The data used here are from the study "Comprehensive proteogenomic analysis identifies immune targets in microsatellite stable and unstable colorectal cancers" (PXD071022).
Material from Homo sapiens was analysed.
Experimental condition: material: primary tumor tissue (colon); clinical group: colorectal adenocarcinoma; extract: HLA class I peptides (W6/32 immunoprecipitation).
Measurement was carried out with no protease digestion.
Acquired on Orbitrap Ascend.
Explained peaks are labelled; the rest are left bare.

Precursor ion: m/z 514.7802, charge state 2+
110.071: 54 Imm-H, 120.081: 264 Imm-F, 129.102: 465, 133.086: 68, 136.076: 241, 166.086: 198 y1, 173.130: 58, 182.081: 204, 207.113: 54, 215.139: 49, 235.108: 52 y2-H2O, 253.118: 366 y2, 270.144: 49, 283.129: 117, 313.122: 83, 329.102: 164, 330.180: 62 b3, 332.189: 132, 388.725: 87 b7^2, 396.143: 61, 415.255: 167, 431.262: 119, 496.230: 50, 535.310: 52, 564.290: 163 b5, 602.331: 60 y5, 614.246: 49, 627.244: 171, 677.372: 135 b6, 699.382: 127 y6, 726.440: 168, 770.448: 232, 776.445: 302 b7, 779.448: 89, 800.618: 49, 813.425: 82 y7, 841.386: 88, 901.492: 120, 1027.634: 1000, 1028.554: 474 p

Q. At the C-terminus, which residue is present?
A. Phenylalanine, written F.

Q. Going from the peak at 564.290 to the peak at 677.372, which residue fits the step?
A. The gap comes to 113.082. The residue that fits is leucine or isoleucine (L/I), residue mass 113.084.

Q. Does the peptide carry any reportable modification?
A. No, nothing to report.

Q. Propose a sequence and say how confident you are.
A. {"SKNPHIVSF": 0.99}

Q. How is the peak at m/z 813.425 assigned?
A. At m/z 813.425 the ion is y7, which denotes the last 7 residues (NPHIVSF), charge 1+.

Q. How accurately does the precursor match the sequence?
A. The calculated value is m/z 514.7798, and the resulting error is +0.7 ppm.